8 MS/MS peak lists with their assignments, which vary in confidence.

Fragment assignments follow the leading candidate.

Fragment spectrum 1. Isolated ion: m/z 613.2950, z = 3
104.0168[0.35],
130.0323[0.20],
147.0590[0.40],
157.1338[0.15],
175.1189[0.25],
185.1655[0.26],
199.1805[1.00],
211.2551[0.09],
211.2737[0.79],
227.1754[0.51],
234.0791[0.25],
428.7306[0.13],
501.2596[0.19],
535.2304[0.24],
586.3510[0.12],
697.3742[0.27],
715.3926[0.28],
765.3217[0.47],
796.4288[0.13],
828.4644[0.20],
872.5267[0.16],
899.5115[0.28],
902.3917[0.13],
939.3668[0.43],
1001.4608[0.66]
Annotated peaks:
- 175.1189: y1
- 535.2304: y4
- 765.3217: y6
- 939.3668: y7
- 501.2596: b4
- 715.3926: b6
- 899.5115: b8
- 697.3742: b6-H2O
Peptide candidates:
1. MRVNITLAC[+71.0371]TEC[+71.0371]GER [90%]

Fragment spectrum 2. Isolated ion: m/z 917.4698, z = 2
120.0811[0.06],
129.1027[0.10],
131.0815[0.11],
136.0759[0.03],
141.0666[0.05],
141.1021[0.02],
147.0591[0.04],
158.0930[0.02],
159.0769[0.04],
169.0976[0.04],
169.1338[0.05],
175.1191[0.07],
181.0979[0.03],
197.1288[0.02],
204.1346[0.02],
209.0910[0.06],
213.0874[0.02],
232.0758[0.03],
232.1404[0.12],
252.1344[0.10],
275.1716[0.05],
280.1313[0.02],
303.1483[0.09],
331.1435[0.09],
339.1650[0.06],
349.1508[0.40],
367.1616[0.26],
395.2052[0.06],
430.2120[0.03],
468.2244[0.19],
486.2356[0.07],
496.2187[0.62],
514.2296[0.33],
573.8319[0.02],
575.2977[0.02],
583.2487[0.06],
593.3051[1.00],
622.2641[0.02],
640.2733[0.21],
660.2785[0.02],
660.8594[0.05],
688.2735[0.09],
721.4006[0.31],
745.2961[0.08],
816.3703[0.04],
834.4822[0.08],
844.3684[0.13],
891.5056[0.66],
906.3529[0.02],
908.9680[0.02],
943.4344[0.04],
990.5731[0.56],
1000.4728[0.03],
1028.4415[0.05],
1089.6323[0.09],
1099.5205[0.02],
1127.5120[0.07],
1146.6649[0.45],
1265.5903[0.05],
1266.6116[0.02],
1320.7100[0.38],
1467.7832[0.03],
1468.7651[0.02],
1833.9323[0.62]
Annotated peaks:
- 175.1191: y1
- 232.1404: y2
- 395.2052: y3
- 593.3051: y5
- 721.4006: y6
- 834.4822: y7
- 891.5056: y8
- 990.5731: y9
- 1089.6323: y10
- 1146.6649: y11
- 573.8319: y11^2
- 1320.7100: y12
- 660.8594: y12^2
- 1467.7832: y13
- 209.0910: b2
- 280.1313: b3
- 367.1616: b4
- 514.2296: b5
- 688.2735: b6
- 745.2961: b7
- 844.3684: b8
- 943.4344: b9
- 158.0930: y1-NH3
- 575.2977: y5-H2O
- 349.1508: b4-H2O
- 496.2187: b5-H2O
- 181.0979: a2
- 252.1344: a3
- 339.1650: a4
- 486.2356: a5
- 660.2785: a6
- 816.3703: a8
- 1833.9323: p
- 131.0815: int. AS-CO
- 141.0666: int. AS-H2O
- 141.1021: int. PA-CO
- 159.0769: int. AS
- 169.0976: int. PA
- 232.0758: int. C[+71.0371]G
- 331.1435: int. C[+71.0371]GV
- 430.2120: int. C[+71.0371]GVV
- 120.0811: immonium F
- 136.0759: immonium Y
Peptide candidates:
1. [-17.0265]-QPASFC[+71.0371]GVVGLKPTYGR [90%]

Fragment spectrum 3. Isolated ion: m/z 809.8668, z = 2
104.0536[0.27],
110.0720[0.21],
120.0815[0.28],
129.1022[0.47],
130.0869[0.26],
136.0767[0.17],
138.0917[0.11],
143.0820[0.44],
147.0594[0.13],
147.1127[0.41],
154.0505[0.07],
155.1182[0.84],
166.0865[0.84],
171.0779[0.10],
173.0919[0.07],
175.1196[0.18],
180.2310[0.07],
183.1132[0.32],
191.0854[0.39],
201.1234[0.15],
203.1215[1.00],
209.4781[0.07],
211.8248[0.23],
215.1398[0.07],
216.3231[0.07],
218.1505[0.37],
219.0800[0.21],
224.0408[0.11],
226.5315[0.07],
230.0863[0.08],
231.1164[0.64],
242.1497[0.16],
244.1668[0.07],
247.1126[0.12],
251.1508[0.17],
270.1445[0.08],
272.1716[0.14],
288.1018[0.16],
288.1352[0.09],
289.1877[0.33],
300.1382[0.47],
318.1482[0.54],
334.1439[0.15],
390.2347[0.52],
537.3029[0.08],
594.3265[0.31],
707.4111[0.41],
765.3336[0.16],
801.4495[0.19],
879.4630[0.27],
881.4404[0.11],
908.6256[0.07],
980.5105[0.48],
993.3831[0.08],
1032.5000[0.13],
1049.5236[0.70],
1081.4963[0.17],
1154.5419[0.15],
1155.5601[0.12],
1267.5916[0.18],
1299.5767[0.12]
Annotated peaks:
- 147.1127: y1
- 218.1505: y2
- 289.1877: y3
- 390.2347: y4
- 537.3029: y5
- 594.3265: y6
- 707.4111: y7
- 879.4630: y9
- 980.5105: y10
- 1154.5419: y11
- 231.1164: b2
- 318.1482: b3
- 129.1022: y1-H2O
- 130.0869: y1-NH3
- 201.1234: y2-NH3
- 300.1382: b3-H2O
- 203.1215: a2
- 143.0820: int. AA
- 173.0919: int. TA
- 191.0854: int. MS-CO
- 219.0800: int. MS
- 104.0536: immonium M
- 120.0815: immonium F
Peptide candidates:
1. VMSM[+15.9949]C[+71.0371]TGDLGFTAAK [85%]

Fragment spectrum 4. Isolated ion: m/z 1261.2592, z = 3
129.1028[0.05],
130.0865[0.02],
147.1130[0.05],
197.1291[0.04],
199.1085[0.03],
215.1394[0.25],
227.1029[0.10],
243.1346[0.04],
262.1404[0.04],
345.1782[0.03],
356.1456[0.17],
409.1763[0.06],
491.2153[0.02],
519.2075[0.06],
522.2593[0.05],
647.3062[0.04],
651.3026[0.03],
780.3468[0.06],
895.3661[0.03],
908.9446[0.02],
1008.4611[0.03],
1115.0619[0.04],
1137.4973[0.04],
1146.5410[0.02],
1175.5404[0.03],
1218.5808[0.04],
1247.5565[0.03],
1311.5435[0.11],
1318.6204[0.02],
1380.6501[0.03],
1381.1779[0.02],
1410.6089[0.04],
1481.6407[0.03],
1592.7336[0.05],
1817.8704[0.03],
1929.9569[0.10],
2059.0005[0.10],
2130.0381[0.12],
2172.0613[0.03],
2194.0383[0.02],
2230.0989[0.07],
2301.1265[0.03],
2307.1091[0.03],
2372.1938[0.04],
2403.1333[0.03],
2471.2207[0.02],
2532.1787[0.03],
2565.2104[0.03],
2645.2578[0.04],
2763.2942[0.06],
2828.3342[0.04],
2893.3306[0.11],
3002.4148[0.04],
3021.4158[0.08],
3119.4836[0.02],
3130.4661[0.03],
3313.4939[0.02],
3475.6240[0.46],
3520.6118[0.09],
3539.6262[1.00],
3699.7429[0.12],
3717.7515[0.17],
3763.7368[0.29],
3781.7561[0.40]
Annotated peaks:
- 147.1130: y1
- 262.1404: y2
- 409.1763: y3
- 522.2593: y4
- 651.3026: y5
- 780.3468: y6
- 895.3661: y7
- 1008.4611: y8
- 1137.4973: y9
- 1311.5435: y10
- 1410.6089: y11
- 1481.6407: y12
- 2194.0383: y18
- 2307.1091: y19
- 1218.5808: y20^2
- 2565.2104: y21
- 1318.6204: y22^2
- 2893.3306: y24
- 3021.4158: y25
- 1592.7336: y26^2
- 3313.4939: y27
- 3539.6262: y29
- 243.1346: b2
- 1146.5410: b9
- 2059.0005: b17
- 2172.0613: b18
- 2301.1265: b19
- 2372.1938: b20
- 2471.2207: b21
- 2645.2578: b22
- 3002.4148: b25
- 3520.6118: b29
- 129.1028: y1-H2O
- 130.0865: y1-NH3
- 345.1782: y3-CH4SO
- 2130.0381: y18-CH4SO
- 3475.6240: y29-CH4SO
- 1817.8704: y30-H2O^2
- 215.1394: a2
- 3781.7561: p
- 199.1085: int. PE-CO
- 227.1029: int. PE
- 356.1456: int. PEE
- 519.2075: int. PEEY
- 647.3062: int. PEEYK
Peptide candidates:
1. EIPEEYKEQAEELRNSLIEAVC[+71.0371]ELDEELM[+15.9949]DK [90%]

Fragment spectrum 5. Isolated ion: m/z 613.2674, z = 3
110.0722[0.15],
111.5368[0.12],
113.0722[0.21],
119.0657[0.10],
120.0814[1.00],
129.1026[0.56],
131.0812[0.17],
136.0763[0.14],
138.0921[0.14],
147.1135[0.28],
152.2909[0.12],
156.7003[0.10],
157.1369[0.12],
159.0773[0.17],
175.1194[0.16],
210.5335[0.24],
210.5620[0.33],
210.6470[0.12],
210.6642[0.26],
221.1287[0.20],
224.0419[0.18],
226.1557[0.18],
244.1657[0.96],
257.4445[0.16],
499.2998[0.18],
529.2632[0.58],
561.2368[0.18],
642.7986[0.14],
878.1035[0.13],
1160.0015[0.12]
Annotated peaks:
- 147.1135: y1
- 244.1657: y2
- 642.7986: y10^2
- 159.0773: b2
- 129.1026: y1-H2O
- 226.1557: y2-H2O
- 131.0812: a2
- 110.0722: immonium H
- 120.0814: immonium F
- 136.0763: immonium Y
Peptide candidates:
1. GTFTM[Oxidation]HMDHYEEVPK [70%]
2. GTFTMHM[Oxidation]DHYEEVPK [20%]
The site of the modification is ambiguous.

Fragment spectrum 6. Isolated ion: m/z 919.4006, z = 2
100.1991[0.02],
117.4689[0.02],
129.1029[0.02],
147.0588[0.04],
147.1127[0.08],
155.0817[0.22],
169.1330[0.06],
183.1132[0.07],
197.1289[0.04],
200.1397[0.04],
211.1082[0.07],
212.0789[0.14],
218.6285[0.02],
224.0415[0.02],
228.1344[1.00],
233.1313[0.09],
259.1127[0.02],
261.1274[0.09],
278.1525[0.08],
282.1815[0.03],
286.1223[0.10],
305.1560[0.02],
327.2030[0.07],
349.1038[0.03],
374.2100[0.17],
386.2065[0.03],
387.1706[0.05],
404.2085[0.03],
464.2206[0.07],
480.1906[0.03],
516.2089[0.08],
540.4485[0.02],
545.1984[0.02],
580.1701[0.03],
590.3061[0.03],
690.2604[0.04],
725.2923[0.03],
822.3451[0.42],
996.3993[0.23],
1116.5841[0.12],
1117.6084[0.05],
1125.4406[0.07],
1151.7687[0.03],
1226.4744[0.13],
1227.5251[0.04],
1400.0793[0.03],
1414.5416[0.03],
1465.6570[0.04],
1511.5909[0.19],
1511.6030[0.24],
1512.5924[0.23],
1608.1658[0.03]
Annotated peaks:
- 147.1127: y1
- 278.1525: y2
- 464.2206: y4
- 725.2923: y6
- 822.3451: y7
- 996.3993: y8
- 1125.4406: y9
- 1226.4744: y10
- 1414.5416: y12
- 1511.6030: y13
- 228.1344: b2
- 327.2030: b3
- 129.1029: y1-H2O
- 261.1274: y2-NH3
- 211.1082: b2-NH3
- 200.1397: a2
- 155.0817: int. PG
- 169.1330: int. VP-CO
- 197.1289: int. VP
- 286.1223: int. PGM
- 387.1706: int. PGMT
- 516.2089: int. PGMTE
- 545.1984: int. PSC[+71.0371]GE
- 690.2604: int. PGMTEC[+71.0371]
Peptide candidates:
1. LNVPGMTEC[+71.0371]PSC[+71.0371]GEMK [90%]

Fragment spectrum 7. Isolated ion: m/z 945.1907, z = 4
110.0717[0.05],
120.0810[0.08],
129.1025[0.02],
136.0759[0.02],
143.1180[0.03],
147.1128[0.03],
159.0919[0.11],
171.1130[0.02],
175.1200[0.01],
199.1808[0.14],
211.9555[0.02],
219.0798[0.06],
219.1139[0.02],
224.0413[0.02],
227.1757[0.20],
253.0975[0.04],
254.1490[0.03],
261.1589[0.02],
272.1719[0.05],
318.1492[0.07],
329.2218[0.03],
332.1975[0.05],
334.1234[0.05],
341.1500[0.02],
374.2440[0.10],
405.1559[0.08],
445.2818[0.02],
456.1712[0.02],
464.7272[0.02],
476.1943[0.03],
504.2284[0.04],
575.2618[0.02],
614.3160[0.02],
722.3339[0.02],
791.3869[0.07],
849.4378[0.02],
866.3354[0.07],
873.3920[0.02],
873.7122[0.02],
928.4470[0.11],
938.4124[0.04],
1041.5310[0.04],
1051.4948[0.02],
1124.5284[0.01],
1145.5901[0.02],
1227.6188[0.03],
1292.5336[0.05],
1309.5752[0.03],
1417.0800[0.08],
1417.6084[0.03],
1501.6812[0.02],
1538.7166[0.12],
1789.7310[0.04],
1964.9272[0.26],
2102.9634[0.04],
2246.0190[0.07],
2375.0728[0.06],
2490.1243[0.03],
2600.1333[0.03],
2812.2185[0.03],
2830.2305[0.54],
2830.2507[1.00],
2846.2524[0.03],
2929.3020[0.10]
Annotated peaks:
- 175.1200: y1
- 272.1719: y2
- 791.3869: y6
- 928.4470: y7
- 464.7272: y7^2
- 1041.5310: y8
- 1227.6188: y9
- 614.3160: y9^2
- 1538.7166: y11
- 1964.9272: y15
- 1051.4948: y16^2
- 2246.0190: y18
- 2375.0728: y19
- 2490.1243: y20
- 1309.5752: y21^2
- 873.3920: y21^3
- 2830.2507: y23
- 2929.3020: y24
- 227.1757: b2
- 374.2440: b3
- 445.2818: b4
- 849.4378: b7
- 2600.1333: y21-H2O
- 2812.2185: y23-H2O
- 199.1808: a2
- 143.1180: int. AV-CO
- 171.1130: int. AV
- 219.0798: int. M[+15.9949]A
- 219.1139: int. FA
- 261.1589: int. LF
- 318.1492: int. M[+15.9949]AV
- 332.1975: int. LFA
- 334.1234: int. WM[+15.9949]
- 405.1559: int. AWM[+15.9949]
- 456.1712: int. PDQD
- 476.1943: int. AWM[+15.9949]A
- 504.2284: int. WM[+15.9949]AV
- 110.0717: immonium H
- 120.0810: immonium F
- 159.0919: immonium W
Peptide candidates:
1. ILFAWM[+15.9949]AVPDQDEGSHPTIDC[+71.0371]HWIHC[+71.0371]MTLPR [90%]

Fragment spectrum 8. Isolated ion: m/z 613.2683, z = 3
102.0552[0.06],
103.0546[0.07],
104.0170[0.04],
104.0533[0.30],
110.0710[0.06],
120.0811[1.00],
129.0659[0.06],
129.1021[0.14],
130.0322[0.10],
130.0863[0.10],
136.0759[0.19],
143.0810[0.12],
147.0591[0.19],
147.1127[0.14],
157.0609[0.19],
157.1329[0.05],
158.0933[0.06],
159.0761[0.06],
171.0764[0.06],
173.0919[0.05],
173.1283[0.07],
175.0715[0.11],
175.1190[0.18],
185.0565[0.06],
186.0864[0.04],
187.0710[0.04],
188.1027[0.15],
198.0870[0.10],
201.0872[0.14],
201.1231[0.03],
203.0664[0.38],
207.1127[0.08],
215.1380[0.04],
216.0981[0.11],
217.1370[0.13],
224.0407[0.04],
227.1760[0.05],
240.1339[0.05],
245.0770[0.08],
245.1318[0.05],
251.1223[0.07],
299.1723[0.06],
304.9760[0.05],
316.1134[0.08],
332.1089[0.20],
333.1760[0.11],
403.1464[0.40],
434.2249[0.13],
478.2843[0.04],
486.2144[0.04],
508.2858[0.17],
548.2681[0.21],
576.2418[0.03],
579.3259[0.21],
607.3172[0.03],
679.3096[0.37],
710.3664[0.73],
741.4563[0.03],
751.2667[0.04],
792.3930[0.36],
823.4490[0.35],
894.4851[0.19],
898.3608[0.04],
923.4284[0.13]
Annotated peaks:
- 147.1127: y1
- 333.1760: y3
- 434.2249: y4
- 548.2681: y5
- 679.3096: y6
- 792.3930: y7
- 923.4284: y8
- 216.0981: b2
- 129.1021: y1-H2O
- 130.0863: y1-NH3
- 198.0870: b2-H2O
- 576.2418: b6-H2O
- 751.2667: b7-NH3
- 188.1027: a2
- 102.0552: immonium E
- 104.0533: immonium M
- 120.0811: immonium F
- 136.0759: immonium Y
Peptide candidates:
1. NTYGTGC[+71.0371]FMLMNTGEK [90%]

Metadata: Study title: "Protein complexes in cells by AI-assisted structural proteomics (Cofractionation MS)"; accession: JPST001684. The sample was sourced from Bacillus subtilis subsp. subtilis str. 168. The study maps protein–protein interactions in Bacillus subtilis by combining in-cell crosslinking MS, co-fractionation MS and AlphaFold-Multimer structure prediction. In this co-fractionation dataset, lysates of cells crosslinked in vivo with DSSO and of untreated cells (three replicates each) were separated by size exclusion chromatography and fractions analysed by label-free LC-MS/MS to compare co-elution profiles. Cleavage enzyme: trypsin. What were the spectra measured on? Q Exactive.